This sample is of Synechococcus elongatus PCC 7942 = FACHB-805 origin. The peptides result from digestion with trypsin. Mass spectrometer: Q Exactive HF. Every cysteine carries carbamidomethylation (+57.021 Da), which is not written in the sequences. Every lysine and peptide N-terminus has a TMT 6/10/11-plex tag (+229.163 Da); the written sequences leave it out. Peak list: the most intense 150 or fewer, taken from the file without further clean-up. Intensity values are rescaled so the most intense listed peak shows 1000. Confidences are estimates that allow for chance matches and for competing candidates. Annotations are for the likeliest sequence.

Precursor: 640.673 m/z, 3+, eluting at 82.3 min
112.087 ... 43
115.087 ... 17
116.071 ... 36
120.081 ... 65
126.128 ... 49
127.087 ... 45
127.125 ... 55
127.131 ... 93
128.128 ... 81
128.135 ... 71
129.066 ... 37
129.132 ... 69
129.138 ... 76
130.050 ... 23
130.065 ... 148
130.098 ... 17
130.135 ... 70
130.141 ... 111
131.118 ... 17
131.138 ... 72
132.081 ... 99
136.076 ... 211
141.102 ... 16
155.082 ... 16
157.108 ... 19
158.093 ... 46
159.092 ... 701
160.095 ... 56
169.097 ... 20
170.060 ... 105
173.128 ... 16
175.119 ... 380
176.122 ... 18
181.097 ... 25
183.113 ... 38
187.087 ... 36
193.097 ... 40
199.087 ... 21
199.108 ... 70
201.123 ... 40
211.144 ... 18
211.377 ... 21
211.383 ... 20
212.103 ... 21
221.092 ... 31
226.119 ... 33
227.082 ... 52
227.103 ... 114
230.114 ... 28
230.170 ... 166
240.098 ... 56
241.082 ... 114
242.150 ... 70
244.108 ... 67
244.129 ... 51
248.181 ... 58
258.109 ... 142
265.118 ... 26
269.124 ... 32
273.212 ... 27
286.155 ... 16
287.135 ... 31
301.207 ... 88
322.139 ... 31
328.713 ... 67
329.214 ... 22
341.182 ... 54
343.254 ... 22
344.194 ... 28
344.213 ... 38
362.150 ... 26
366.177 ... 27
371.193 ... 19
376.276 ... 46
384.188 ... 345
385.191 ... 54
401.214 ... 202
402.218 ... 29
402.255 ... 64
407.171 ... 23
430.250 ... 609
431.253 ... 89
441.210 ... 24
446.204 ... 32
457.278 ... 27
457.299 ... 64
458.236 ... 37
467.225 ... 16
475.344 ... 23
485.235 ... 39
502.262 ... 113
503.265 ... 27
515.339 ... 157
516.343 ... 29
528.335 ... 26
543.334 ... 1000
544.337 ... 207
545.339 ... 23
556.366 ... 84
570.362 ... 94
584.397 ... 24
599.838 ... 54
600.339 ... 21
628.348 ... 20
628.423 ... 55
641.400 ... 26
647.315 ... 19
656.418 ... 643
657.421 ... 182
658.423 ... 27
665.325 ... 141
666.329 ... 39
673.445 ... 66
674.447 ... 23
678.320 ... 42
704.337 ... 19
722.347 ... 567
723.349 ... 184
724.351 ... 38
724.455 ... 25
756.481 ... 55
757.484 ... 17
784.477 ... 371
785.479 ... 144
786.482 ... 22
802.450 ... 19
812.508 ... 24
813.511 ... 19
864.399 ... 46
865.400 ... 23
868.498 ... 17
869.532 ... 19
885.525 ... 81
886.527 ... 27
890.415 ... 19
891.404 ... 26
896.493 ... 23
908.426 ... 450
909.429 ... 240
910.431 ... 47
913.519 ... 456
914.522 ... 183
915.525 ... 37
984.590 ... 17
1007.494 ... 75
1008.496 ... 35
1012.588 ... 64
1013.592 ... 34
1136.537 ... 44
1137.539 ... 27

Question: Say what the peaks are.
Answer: y1 +R (175.119), y3 +PE (401.214), y4 +T (502.262), y5 +Y (665.325), y6 +G (722.347), y7 +W (908.426), y8 +V (1007.494), y9 +E (1136.537), b1 +A (301.207), b2 +E (430.250), b3 +I (543.334), b4 +L (656.418), b5 +Q (784.477), b6 +E (913.519), b7 +V (1012.588), y1-H2O (157.108), y1-NH3 (158.093), y2-NH3 (287.135), y3-NH3 (384.188), y4-NH3 (485.235), y5-H2O (647.315), y6-H2O (704.337), y7-H2O (890.415), y7-NH3 (891.404), y7-NH3++ (446.204), b6-NH3 (896.493), a1 (273.212), a2 (402.255), a3 (515.339), a4 (628.423), a5 (756.481), a6 (885.525), a7 (984.590), TP-H2O internal (181.097), GY-CO internal (193.097), TP internal (199.108), GY internal (221.092), PE internal (227.103), QE-CO internal (230.114), QE-H2O internal (240.098), LQ internal (242.150), WG internal (244.108), QE internal (258.109), YT internal (265.118), VW internal (286.155), GYT internal (322.139), LQE internal (371.193), WGY internal (407.171), immonium R-NH3 (112.087), immonium Y (136.076), immonium W (159.092), cleaved tag (230.170), reporter (126.128), reporter (127.125), reporter (127.131), reporter (128.128), reporter (128.135), reporter (129.132), reporter (129.138), reporter (130.135), reporter (130.141), reporter (131.138), immonium W iso1 (160.095), y1 iso1 (176.122), y3-NH3 iso1 (385.191), y3 iso1 (402.218), b2 iso1 (431.253), y4 iso1 (503.265), a3 iso1 (516.343), b3 iso1 (544.337), b3 iso2 (545.339), b4 iso1 (657.421), b4 iso2 (658.423), y5 iso1 (666.329), y6 iso1 (723.349), y6 iso2 (724.351), a5 iso1 (757.484), b5 iso1 (785.479), b5 iso2 (786.482), a6 iso1 (886.527), y7 iso1 (909.429), y7 iso2 (910.431), b6 iso1 (914.522), b6 iso2 (915.525), y8 iso1 (1008.496), b7 iso1 (1013.592), y9 iso1 (1137.539)

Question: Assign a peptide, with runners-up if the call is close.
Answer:
* AEILQEVWGYTPER, 99%

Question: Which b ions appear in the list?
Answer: b1, b2, b3, b4, b5, b6 and b7.

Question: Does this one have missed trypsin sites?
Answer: Missed cleavages: none.